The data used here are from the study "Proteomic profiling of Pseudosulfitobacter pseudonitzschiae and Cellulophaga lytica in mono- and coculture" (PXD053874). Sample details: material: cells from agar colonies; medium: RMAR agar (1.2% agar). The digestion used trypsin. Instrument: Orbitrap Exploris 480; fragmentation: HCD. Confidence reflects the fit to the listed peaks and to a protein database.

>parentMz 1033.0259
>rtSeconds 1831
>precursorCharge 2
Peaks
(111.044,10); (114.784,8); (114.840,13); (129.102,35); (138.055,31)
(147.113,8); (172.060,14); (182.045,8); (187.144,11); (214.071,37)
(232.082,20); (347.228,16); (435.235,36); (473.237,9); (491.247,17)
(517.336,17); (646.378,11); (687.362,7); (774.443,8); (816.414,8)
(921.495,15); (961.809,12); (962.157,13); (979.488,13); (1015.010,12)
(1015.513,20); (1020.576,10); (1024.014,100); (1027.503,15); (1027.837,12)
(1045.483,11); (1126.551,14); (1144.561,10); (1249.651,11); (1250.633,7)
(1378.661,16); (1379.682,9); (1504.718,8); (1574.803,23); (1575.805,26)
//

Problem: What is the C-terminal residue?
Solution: Lysine, K.

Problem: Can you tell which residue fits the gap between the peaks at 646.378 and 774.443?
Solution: Spacing 128.065 -> glutamine (Q), residue mass 128.059.

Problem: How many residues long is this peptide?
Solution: 19 residues.

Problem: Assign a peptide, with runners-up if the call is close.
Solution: KTSSSPVENDVFQEGLSLK, 99%

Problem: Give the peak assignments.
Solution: {"precursor-H2O++": 1024.014, "y1-H2O": 129.102, "y14 isotope": 1575.805, "y14": 1574.803, "b5": 491.247, "y5": 517.336, "y3": 347.228, "y12": 1378.661, "y8": 921.495, "b11-H2O": 1126.551, "y6": 646.378, "y11": 1249.651, "b10": 1045.483, "b11": 1144.561, "y9": 1020.576, "b5-H2O": 473.237, "b8": 816.414, "y1": 147.113, "y7": 774.443, "b7": 687.362}